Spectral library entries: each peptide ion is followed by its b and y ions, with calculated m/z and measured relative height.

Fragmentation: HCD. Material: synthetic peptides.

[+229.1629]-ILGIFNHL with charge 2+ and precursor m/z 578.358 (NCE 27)
269.16 43 y2
343.25 8 b1
383.20 11 y3
456.34 5 b2
512.81 100 b7^2+
530.27 8 y4
626.44 26 b4
700.38 3 y6
773.51 26 b5
813.46 6 y7
887.56 89 b6

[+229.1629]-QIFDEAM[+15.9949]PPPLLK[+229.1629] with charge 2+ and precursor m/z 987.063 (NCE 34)
358.23 64 b1
376.28 42 y1
447.30 3 y6^2+
471.31 35 b2
489.36 25 y2
602.44 5 y3
618.38 16 b3
699.50 36 y4
733.41 62 b4
796.55 61 y5
862.45 52 b5
893.60 100 y6
933.49 64 b6
1040.64 2 y7
1080.52 16 b7
1597.85 1 b12

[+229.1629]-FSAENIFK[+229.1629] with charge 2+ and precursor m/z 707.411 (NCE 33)
376.28 100 y1
377.24 62 b1
464.27 37 b2
523.34 75 y2
535.31 26 b3
636.43 25 y3
664.35 36 b4
750.47 38 y4
778.39 51 b5
879.51 26 y5
891.48 45 b6
950.55 19 y6
1037.58 48 y7